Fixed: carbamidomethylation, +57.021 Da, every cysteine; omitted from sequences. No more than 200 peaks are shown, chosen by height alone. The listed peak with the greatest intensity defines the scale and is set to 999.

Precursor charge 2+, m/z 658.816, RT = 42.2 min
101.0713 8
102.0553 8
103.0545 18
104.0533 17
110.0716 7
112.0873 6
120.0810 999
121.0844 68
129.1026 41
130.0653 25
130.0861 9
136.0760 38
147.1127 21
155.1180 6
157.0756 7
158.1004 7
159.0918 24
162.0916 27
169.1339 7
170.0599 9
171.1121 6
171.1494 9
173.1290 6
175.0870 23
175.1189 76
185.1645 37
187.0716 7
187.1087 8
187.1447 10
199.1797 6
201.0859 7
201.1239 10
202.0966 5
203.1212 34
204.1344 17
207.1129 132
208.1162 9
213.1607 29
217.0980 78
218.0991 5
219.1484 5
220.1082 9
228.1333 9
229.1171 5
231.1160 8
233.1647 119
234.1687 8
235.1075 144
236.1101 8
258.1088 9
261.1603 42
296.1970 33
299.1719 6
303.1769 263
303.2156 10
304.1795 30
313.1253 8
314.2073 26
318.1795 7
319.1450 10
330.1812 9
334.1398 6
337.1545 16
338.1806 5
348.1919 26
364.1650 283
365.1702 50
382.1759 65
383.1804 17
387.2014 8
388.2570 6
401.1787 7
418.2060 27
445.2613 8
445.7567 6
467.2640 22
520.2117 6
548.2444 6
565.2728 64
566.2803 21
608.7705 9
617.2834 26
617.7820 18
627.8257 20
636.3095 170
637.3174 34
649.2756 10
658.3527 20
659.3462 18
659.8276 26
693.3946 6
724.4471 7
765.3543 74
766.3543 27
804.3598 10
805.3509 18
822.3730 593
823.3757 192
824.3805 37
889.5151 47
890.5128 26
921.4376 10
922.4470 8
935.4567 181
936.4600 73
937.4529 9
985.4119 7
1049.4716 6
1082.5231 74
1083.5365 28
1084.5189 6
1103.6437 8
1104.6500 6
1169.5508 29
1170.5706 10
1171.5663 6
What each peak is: 175.12 -> y1 +R; 303.18 -> y3 +GA; 418.21 -> y4 +D; 565.27 -> y5 +F; 636.31 -> y6 +A; 765.35 -> y7 +E; 822.37 -> y8 +G; 935.46 -> y9 +L; 1082.52 -> y10 +F; 1169.55 -> y11 +S; 235.11 -> b2 +FS; 382.18 -> b3 +F; 401.18 -> y4-NH3; 548.24 -> y5-NH3; 804.36 -> y8-H2O; 805.35 -> y8-NH3; 217.10 -> b2-H2O; 364.17 -> b3-H2O; 207.11 -> a2; 171.11 -> LG internal; 187.07 -> GE internal; 201.09 -> EA internal; 233.16 -> FL-CO internal; 258.11 -> GEA internal; 261.16 -> FL internal; 318.18 -> FLG internal; 330.18 -> SFL-H2O internal; 334.14 -> AFD internal; 348.19 -> SFL internal; 102.06 -> E immonium; 112.09 -> R-NH3 immonium; 120.08 -> F immonium; 121.08 -> F immonium iso1; 208.12 -> a2 iso1; 218.10 -> b2-H2O iso1; 234.17 -> FL-CO internal iso1; 236.11 -> b2 iso1; 304.18 -> y3 iso1; 365.17 -> b3-H2O iso1; 383.18 -> b3 iso1; 566.28 -> y5 iso1; 637.32 -> y6 iso1; 766.35 -> y7 iso1; 823.38 -> y8 iso1; 824.38 -> y8 iso2; 936.46 -> y9 iso1
Top hit: FSFLGEAFDGAR
Match probability: 99%
Alternatives: -
Chemical formula: C61H85N15O18
Matched intensity: 80%
Cleavages seen: 10 of 11
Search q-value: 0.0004
Precursor neutral mass: 1315.617 Da
Order not shown by the fragments: G10-A11

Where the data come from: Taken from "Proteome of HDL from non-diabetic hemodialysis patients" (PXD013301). The sample derives from Homo sapiens. The protein sample was treated with trypsin for digestion. Recorded on Q Exactive.